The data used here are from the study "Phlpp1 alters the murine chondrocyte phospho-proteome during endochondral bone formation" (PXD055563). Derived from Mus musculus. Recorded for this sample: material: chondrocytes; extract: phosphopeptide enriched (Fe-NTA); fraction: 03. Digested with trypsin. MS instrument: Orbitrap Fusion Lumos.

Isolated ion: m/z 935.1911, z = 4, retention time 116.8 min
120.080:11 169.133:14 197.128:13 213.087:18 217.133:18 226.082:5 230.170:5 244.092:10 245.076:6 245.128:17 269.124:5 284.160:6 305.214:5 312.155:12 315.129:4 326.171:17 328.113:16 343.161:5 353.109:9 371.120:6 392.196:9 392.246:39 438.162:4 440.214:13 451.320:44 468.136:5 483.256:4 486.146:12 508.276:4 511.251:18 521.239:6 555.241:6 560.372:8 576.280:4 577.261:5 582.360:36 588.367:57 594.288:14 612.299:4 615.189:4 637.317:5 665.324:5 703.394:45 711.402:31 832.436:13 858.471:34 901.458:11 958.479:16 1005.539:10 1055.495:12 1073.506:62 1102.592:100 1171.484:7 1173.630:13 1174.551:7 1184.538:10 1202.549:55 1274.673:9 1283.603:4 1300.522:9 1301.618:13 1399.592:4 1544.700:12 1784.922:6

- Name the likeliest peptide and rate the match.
  (+304.21)-SPVDES(+79.97)GDEVQDPDVPVENATAPFFEMK(+304.21)
Estimated probability: 0.99
Other candidates: none

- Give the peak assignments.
  y6 at 1102.592, b8-H3PO4 at 1073.506, b3 at 588.367, b9-H3PO4 at 1202.549, b4 at 703.394, y1 at 451.320, b1 at 392.246, y2 at 582.360, y4 at 858.471, y3 at 711.402, internal DP at 213.087, internal PVENA at 511.251, internal PF-CO at 217.133, internal PVE at 326.171, internal PF at 245.128, b7-H3PO4 at 958.479, internal DPD at 328.113, internal PV-CO at 169.133, internal VQDP at 440.214, b10-H3PO4 at 1301.618, y7 at 1173.630, internal PV at 197.128, b5 at 832.436, internal PVD at 312.155, b12-H3PO4 at 1544.700, imm. F at 120.080, b6-H3PO4 at 901.458, y5 at 1005.539, internal QD at 244.092, b9 at 1300.522, internal PFF at 392.196, y8 at 1274.673, a3 at 560.372, b8 at 1171.484, internal PFFE at 521.239, internal DE at 245.076, y13 at 1784.922, internal VQD at 343.161, internal PDVPVE at 637.317, whole tag at 305.214, internal PVENAT at 612.299, internal ENA at 315.129, internal PDVPV at 508.276, b10 at 1399.592

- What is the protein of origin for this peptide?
  Palladin (Palld, Q9ET54), residues 1004 to 1031 (other genes whose proteins hold it: 1).

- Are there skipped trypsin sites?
  No.

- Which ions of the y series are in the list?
  y1, y2, y3, y4, y5, y6, y7, y8 and y13.